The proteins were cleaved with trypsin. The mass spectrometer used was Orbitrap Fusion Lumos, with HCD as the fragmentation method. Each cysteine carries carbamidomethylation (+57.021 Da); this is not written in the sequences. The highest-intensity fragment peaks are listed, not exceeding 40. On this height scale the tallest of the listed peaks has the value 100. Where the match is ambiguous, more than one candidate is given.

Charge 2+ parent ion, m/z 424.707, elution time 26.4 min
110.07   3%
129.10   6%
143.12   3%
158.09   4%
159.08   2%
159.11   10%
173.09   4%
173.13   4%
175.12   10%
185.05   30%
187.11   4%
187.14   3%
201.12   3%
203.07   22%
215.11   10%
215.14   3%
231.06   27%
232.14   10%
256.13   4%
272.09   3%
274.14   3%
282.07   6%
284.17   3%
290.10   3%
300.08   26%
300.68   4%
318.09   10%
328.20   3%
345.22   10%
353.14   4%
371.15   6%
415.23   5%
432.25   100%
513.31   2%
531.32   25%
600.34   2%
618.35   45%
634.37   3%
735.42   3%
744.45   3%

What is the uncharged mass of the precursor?
Evaluating 2 × (m/z − 1.00728) gives 847.399 Da.

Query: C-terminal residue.
R (arginine).

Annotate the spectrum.
175.12 -> y1 +R, 232.14 -> y2 +G, 345.22 -> y3 +L, 432.25 -> y4 +S, 531.32 -> y5 +V, 618.35 -> y6 +S, 231.06 -> b2 +DD, 318.09 -> b3 +S, 158.09 -> y1-NH3, 215.11 -> y2-NH3, 328.20 -> y3-NH3, 415.23 -> y4-NH3, 513.31 -> y5-H2O, 600.34 -> y6-H2O, 300.68 -> y6-H2O(2+), 300.08 -> b3-H2O, 203.07 -> a2, 290.10 -> a3, 159.11 -> internal-SV-CO, 173.13 -> internal-SL-CO, 187.11 -> internal-SV, 201.12 -> internal-SL, 256.13 -> internal-SVS-H2O, 274.14 -> internal-SVS

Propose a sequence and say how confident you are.
1. DDSVSLGR - 99%

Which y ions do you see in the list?
y1, y2, y3, y4, y5 and y6.

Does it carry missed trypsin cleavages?
No, none.

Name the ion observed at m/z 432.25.
m/z 432.25 is identified as y4, representing the last 4 residues (SLGR), charge 1+.